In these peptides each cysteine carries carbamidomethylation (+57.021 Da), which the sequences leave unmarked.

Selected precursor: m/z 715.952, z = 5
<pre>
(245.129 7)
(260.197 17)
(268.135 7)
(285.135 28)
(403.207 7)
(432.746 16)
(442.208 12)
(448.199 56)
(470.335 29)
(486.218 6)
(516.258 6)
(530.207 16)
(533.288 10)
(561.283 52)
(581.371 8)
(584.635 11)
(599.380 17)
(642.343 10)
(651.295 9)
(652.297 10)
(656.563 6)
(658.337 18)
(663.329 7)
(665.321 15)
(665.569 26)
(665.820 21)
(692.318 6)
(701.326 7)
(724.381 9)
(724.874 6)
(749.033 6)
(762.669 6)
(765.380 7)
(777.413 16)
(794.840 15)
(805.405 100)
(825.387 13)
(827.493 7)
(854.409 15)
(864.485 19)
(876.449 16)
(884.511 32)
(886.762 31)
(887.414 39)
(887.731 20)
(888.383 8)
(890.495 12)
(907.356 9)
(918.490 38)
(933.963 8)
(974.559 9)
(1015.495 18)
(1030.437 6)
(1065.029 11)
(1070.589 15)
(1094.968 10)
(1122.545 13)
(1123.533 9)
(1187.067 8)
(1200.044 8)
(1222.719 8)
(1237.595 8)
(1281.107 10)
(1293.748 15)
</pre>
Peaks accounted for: b6 805.405, b3 448.199, b4 561.283, b7 918.490, y8 884.511, y22^3+ 886.762, y4 470.335, b2 285.135, y16^2+ 1015.495, b5 658.337, y5 599.380, y2 260.197, int PSTED 530.207, y14^2+ 876.449, a6 777.413, y21^3+ 854.409, y9 1070.589, y18^2+ 1122.545, a7 890.495, y17^2+ 1065.029, y14^3+ 584.635, y21^2+ 1281.107, a4 533.288, y15^2+ 933.963, y5-H2O 581.371, y20^2+ 1237.595, y19^2+ 1187.067, b6^2+ 403.207, y7 827.493, int PF 245.129
Matches:
- FHYLPFLPSTEDVYDCRVEHWGLDEPLLK (confidence 0.99)
Modifications: only the fixed ones; Chemical formula: C167H239N39O47S; Monoisotopic mass: 3574.7231 Da; Source protein: HLA class II histocompatibility antigen, DR alpha chain (HLA-DRA, P01903); Protein's organism: Homo sapiens; Neutral mass: 3574.724 Da; Stretches of unproven order: F1-H2, C16-H20, L23-D24, P26-L27, L28-K29

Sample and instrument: Sample: Homo sapiens. The sample: material: high-grade serous ovarian tumour tissue; clinical group: high-grade serous ovarian cancer. Enzyme used for proteolysis: trypsin. Fragmented by HCD.